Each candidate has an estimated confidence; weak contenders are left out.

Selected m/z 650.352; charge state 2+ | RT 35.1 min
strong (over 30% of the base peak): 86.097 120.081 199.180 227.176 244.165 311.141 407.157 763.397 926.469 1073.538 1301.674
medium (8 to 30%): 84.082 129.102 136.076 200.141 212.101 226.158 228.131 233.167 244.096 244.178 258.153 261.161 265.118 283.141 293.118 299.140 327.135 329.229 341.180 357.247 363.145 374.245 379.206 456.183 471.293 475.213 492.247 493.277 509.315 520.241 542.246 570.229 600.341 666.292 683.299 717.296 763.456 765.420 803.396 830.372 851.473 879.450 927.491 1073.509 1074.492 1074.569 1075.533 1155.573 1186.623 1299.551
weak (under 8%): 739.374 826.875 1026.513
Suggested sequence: ILFYYENIPK [confident]
Modifications: none
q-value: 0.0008
Peak labels:
84.082: immonium K-NH3
86.097: immonium L/I
120.081: immonium F
129.102: y1-H2O
136.076: immonium Y
199.180: a2
226.158: y2-H2O
227.176: b2
233.167: internal-LF-CO
244.096: internal-EN
244.165: y2
261.161: internal-LF
299.140: internal-YY-CO
311.141: internal-FY
327.135: internal-YY
357.247: y3
374.245: b3
407.157: internal-YEN
471.293: y4
520.241: internal-YENI
600.341: y5
763.397: y6
926.469: y7
1073.538: y8
1186.623: y9

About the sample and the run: Species sampled: Schistosoma haematobium. Digestion of the proteins employed trypsin. Tandem mass spectra were obtained on TripleTOF 5600.